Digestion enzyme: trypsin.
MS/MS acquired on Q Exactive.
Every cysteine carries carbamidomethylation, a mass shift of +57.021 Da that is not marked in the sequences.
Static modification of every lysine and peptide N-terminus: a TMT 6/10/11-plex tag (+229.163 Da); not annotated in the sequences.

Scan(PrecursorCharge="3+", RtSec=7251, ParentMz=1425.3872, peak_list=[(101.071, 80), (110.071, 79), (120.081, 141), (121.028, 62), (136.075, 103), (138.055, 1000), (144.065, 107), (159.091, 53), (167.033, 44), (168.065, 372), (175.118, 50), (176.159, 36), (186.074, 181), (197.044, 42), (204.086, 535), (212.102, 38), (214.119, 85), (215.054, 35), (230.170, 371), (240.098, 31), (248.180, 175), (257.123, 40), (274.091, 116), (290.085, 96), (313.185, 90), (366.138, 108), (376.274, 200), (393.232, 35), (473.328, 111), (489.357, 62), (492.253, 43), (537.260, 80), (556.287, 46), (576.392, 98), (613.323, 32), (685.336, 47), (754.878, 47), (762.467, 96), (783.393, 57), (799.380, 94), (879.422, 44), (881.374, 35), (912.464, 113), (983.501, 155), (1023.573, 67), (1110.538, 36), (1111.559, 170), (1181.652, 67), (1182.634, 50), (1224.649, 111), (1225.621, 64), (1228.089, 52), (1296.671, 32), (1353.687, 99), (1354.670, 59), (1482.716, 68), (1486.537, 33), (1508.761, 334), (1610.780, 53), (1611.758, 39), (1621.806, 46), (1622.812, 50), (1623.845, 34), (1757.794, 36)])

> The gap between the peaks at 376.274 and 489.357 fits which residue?
Observed difference: 113.083. Matching residue: leucine or isoleucine (L/I). Residue mass: 113.084.

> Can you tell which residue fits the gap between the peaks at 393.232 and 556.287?
The residue mass of tyrosine (Y) is 163.063, which matches the gap of 163.055.

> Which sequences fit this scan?
YYENLAQLEEQFEAGQVNVVVIPDDGTGGFWSLK (0.90)

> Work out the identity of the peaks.
230.17 [intact tag], 1508.76 [y12], 376.27 [y1], 1111.56 [b7], 983.50 [b6], 120.08 [immonium F], 912.46 [b5], 1224.65 [b8], 136.08 [immonium Y], 1353.69 [b9], 576.39 [y3], 762.47 [y4], 799.38 [b4], 313.19 [internal LAQ], 101.07 [immonium Q], 1482.72 [b10], 1023.57 [y7], 1181.65 [y9], 489.36 [y2], 1610.78 [b11], 159.09 [immonium W], 685.34 [b3], 754.88 [y12^2], 556.29 [b2], 257.12 [internal AGQ], 393.23 [b1], 1296.67 [y10]

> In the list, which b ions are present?
b1, b2, b3, b4, b5, b6, b7, b8, b9, b10 and b11.

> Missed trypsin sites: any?
No missed cleavages.

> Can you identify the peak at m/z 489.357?
It is y2 at m/z 489.357: the last 2 residues (LK), charge 1+.

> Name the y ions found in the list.
y1, y2, y3, y4, y7, y9, y10 and y12.